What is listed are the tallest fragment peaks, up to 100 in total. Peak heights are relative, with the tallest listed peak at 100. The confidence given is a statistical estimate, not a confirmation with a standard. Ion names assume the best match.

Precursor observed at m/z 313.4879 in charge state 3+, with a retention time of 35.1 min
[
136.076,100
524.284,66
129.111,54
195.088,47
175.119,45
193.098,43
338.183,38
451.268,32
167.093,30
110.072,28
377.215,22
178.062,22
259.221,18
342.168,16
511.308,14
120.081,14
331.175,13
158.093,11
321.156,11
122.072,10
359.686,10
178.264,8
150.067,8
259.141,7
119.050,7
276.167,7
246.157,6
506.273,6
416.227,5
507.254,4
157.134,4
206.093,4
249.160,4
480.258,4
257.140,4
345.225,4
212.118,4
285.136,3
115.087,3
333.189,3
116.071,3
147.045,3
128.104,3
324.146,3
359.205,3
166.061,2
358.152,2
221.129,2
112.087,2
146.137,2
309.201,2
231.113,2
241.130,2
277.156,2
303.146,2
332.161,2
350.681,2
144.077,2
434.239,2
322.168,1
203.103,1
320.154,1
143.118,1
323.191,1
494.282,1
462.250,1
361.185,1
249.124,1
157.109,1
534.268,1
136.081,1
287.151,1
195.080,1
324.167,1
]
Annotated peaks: 110.072 [imm H], 112.087 [imm R-17], 120.081 [imm F], 136.076 [imm Y], 157.109 [y(1)-18], 158.093 [y(1)-17], 167.093 [internal-GH-28], 175.119 [y(1)], 193.098 [a(2)], 195.088 [internal-GH], 203.103 [internal-TT], 221.129 [internal-FT-28], 231.113 [internal-FT-18], 249.124 [internal-FT], 257.140 [internal-HF-28], 259.141 [y(2)-17], 276.167 [y(2)], 285.136 [internal-HF], 322.168 [y(5)-18^2], 331.175 [y(5)^2], 350.681 [y(6)-18^2], 358.152 [internal-YGH], 359.205 [y(3)-18], 359.686 [y(6)^2], 377.215 [y(3)], 506.273 [y(4)-18], 507.254 [y(4)-17], 524.284 [y(4)]
Candidate peptides:
1) GYGHFTTR 99%
Formula: C42H59N13O12
Theoretical neutral mass: 937.4406 Da
Mass error: +1.3 ppm
Matched intensity: 60%
Bonds covered: 6 of 7
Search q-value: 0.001
From protein: Sulfite reductase (NADPH) protein (cysI, Q2K8U0)
Location: 81-88
Species: Rhizobium etli
Residues whose order the peaks leave open: G1-Y2

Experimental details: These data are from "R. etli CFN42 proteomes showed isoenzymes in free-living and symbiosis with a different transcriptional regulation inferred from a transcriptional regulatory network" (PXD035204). The origin of the sample is Rhizobium etli CFN 42. Sample conditions: strain: CFN42; material: free-living cells; setting: free-living culture; time: 6 h growth; medium: minimal medium with ammonium chloride and succinate. The peptides result from digestion with trypsin. MS/MS on LTQ, fragmentation by HCD.